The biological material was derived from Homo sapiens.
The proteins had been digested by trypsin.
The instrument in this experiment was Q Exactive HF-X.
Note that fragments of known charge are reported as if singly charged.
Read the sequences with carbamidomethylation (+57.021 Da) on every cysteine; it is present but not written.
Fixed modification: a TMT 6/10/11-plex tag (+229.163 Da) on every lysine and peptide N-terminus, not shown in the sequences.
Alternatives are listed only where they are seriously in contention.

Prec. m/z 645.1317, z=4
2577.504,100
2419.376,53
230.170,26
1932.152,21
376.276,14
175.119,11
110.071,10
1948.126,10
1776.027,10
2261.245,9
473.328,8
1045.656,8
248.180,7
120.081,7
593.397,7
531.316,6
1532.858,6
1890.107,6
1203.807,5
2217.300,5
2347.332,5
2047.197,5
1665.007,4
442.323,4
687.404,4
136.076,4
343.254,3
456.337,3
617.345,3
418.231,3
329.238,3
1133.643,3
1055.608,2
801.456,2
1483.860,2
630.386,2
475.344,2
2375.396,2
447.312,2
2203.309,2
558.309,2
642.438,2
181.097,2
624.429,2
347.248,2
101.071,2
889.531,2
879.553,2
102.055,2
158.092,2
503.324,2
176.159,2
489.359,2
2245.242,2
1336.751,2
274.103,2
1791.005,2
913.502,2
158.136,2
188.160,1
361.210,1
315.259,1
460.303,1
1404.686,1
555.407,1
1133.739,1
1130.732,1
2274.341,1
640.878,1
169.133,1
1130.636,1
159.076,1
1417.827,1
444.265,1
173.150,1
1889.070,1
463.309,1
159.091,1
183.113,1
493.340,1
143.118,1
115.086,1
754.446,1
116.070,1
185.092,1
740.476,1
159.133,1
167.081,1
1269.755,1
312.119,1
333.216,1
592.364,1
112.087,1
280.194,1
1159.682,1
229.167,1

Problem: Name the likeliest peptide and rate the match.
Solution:
* MGIVGPEFKDKLLSAER | confident, 99%

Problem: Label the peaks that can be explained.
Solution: [(102.055, "E immonium"), (112.087, "R-17 immonium"), (120.081, "F immonium"), (158.092, "y1-17"), (175.119, "y1"), (230.170, "tag ion"), (333.216, "a1"), (361.210, "b1"), (418.231, "b2"), (503.324, "a3"), (531.316, "b3"), (630.386, "b4"), (640.878, "prec-17^4+"), (687.404, "b5"), (913.502, "b7"), (1045.656, "y7"), (1417.827, "b9"), (1532.858, "b10"), (1665.007, "y10"), (1776.027, "y11-18"), (1890.107, "b11"), (1948.126, "y13"), (2047.197, "y14"), (2203.309, "b14"), (2217.300, "y16"), (2274.341, "b15"), (2577.504, "prec")]

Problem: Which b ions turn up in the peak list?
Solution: b1, b2, b3, b4, b5, b7, b9, b10, b11, b14 and b15.

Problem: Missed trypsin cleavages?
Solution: The number of missed sites is 2: after K9 and K11.

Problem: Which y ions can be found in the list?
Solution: y1, y7, y10, y13, y14 and y16.